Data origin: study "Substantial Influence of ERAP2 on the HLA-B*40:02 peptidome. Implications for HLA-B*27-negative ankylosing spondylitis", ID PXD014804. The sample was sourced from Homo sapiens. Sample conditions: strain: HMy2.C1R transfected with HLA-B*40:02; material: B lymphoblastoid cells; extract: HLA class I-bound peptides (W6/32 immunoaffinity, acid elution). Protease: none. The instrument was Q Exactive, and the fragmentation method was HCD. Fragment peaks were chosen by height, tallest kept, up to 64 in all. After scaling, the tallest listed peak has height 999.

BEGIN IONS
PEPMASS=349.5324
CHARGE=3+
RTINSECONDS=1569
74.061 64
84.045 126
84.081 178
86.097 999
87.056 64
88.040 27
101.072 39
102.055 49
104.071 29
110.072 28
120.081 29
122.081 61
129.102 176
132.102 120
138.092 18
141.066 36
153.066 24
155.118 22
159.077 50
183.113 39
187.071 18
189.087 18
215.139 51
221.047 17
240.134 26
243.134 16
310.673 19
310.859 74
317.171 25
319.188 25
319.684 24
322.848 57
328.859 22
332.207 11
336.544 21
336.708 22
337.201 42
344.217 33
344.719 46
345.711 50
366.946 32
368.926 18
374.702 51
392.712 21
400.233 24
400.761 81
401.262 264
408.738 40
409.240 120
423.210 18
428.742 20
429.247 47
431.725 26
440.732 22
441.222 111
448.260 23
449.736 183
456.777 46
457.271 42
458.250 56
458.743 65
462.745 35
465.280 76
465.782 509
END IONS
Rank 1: KEKVSTQNL
Probability correct: 55%
Precursor neutral mass: 1045.575 Da
What each peak is:
- Imm-T, 74.061
- Imm-E-H2O, 84.045
- Imm-K-NH3, 84.081
- Imm-L/I, 86.097
- Imm-N, 87.056
- Imm-Q, 101.072
- Imm-E, 102.055
- y1, 132.102
- b2-H2O, 240.134
- b6^2+, 337.201
- b7-NH3^2+, 392.712
- b8-NH3^2+, 449.736
- b8^2+, 458.250